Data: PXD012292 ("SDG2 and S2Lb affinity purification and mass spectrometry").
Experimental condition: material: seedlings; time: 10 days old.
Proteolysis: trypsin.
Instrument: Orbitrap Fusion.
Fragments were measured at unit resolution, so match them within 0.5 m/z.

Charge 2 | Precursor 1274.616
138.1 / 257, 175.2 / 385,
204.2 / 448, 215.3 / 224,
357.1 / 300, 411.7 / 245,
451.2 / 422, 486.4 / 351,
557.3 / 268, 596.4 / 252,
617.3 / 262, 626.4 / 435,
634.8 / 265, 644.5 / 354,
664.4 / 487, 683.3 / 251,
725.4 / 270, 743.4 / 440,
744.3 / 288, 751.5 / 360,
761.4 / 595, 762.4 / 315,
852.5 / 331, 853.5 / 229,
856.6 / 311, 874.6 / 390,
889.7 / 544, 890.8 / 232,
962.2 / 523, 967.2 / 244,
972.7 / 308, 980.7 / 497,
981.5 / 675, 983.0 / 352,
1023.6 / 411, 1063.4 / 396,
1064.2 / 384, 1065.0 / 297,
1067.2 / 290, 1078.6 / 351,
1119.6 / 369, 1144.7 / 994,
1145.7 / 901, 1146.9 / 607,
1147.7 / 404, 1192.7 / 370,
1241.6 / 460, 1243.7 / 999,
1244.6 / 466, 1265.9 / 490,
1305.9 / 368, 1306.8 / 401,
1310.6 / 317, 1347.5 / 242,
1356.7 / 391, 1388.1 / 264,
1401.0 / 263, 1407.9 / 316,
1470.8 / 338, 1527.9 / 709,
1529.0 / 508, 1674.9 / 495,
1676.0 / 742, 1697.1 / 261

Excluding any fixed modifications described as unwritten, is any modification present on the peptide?
Yes - oxidation on M21.

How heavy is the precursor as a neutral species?
2547.217 Da, from (m/z − 1.00728) × 2.

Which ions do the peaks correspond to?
{"y1 +R": 175.2, "y3 +M[Oxidation]E": 451.2, "y5 +NV": 664.4, "y6 +S": 751.5, "y7 +T": 852.5, "y8 +E": 981.5, "y9 +Y": 1144.7, "y10 +V": 1243.7, "y11 +I": 1356.7, "y12 +N": 1470.8, "y13 +G": 1527.9, "y14 +F": 1674.9, "y17++ +GVI": 972.7, "b8": 761.4, "b9 +I": 874.6, "b11 +FG": 1078.6, "b12 +N": 1192.7, "b13 +I": 1305.9, "b16 +VYE": 1697.1, "b5-H2O": 486.4, "b8-H2O": 743.4, "b9-H2O": 856.6, "parent-H2O++": 1265.9, "b8 isotope": 762.4, "y7 isotope": 853.5, "y9 isotope": 1145.7, "y10 isotope": 1244.6, "y13 isotope": 1529.0}

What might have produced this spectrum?
VSSTETGVIFGNIVYETSNVM[Oxidation]ER
Assignment confidence: near certain

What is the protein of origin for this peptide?
Coatomer subunit beta-1 (At4g31480, Q9SV21), residues 792 to 814; the same sequence is also encoded elsewhere (other genes: 2).

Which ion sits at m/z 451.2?
m/z 451.2 is labelled y3, which refers to the last 3 residues (MER), charge 1+.

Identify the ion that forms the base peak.
The peak at m/z 1243.7 is y10: the last 10 residues (VYETSNVMER), charge 1+.

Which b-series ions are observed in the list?
b8, b9, b11, b12, b13 and b16.